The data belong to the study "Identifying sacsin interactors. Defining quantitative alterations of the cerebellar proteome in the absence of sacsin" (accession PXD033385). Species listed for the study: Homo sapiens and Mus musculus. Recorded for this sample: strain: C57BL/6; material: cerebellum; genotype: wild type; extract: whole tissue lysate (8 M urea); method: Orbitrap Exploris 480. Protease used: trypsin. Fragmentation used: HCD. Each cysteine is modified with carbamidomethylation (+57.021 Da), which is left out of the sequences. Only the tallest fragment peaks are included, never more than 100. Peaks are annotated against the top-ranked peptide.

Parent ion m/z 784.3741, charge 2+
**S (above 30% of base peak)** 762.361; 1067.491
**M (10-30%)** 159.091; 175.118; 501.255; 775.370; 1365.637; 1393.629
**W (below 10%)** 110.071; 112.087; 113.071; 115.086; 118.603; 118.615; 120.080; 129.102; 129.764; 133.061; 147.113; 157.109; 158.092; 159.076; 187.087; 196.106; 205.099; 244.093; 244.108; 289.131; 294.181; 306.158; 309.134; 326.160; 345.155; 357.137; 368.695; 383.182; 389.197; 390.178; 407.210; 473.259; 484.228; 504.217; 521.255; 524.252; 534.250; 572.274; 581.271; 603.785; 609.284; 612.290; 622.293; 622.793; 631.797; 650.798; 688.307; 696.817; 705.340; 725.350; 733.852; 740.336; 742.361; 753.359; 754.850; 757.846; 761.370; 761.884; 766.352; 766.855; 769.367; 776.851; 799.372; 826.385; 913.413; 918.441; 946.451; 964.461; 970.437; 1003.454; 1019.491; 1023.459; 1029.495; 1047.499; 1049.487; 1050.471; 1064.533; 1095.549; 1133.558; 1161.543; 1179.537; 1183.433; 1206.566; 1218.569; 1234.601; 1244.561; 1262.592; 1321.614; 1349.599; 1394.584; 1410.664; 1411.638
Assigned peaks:
1067.491 y10
775.370 prec-18(2+)
175.118 y1
501.255 b4
159.091 Imm-W
1393.629 b13
1365.637 a13
1161.543 b11
484.228 b4-17
1206.566 y11-17
1262.592 b12
603.785 y11-17(2+)
534.250 y10(2+)
1047.499 b10
631.797 b12(2+)
946.451 b9
345.155 b3
289.131 y2-17
970.437 y9
1050.471 y10-17
826.385 y7
112.087 Imm-R-17
769.367 y6
158.092 y1-17
705.340 y12(2+)
622.793 b12-18(2+)
1234.601 a12
306.158 y2
913.413 y8
733.852 y13(2+)
473.259 a4
1049.487 y10-18
390.178 y3-17
244.108 internal GW
742.361 b7
581.271 b11(2+)
120.080 Imm-F
504.217 y4-17
622.293 y5
688.307 b13-18(2+)
157.109 y1-18
407.210 y3
159.076 b2
389.197 y3-18
572.274 b11-18(2+)
1029.495 b10-18
524.252 b10(2+)
Interpretation: TGWRPGSGFTNTMR - almost certain, 99%
PTMs: none; Molecular formula: C67H102N22O20S; Calculated monoisotopic mass: 1566.7361 Da; Precursor error: -1.6 ppm; Bonds covered: 13 of 13; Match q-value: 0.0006; Stretches of unproven order: none